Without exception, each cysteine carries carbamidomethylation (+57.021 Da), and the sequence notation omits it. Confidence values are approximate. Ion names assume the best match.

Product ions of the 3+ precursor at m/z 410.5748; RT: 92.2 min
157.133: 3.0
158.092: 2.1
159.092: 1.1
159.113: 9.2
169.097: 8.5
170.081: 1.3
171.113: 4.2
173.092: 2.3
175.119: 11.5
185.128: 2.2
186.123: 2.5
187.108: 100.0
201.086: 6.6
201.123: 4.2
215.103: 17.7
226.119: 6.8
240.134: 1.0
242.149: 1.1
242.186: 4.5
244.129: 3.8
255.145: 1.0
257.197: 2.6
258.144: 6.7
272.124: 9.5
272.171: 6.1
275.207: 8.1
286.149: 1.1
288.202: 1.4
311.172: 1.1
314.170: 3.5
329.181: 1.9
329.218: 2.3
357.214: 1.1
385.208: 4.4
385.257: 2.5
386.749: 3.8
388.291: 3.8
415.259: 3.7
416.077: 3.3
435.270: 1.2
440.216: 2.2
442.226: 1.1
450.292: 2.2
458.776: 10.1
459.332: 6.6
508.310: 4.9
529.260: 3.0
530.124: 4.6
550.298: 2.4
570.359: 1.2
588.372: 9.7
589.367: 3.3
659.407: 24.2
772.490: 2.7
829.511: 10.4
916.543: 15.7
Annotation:
m/z 157.133: int(LA-CO)
m/z 171.113: int(GL)
m/z 173.092: int(AE-CO)
m/z 185.128: int(LA)
m/z 187.108: a2
m/z 201.086: int(AE)
m/z 215.103: b2
m/z 226.119: int(VSG-H2O)
m/z 240.134: int(SGL-H2O)
m/z 242.149: int(GLA)
m/z 242.186: int(LK)
m/z 244.129: int(VSG)
m/z 257.197: y2-H2O
m/z 258.144: int(SGL)
m/z 272.124: int(AEA)
m/z 275.207: y2
m/z 314.170: b3
m/z 329.181: int(SGLA)
m/z 357.214: int(VSGL)
m/z 385.208: int(LAEA)
m/z 386.749: y7 2+
m/z 388.291: y3
m/z 415.259: y8 2+
m/z 440.216: b5-H2O
m/z 458.776: y9 2+
m/z 459.332: y4
m/z 508.310: y10 2+
m/z 570.359: y5-H2O
m/z 588.372: y5
m/z 659.407: y6
m/z 772.490: y7
m/z 829.511: y8
m/z 916.543: y9
Interpretation: DVVSGLAEALKK
ID confidence: 99%
Chemical formula: C54H96N14O18; Monoisotopic mass: 1228.7027 Da; Backbone bonds with an ion: 9 of 11; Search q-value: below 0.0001; Precursor neutral mass: 1228.703 Da

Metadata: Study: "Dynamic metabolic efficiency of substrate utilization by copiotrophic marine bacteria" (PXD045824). Species listed for the study: Alteromonas macleodii and Ruegeria pomeroyi DSS-3. Experimental condition: strain: DSS-3; material: cells; medium: glucose + acetate. Digested with trypsin. Recorded on Orbitrap Fusion.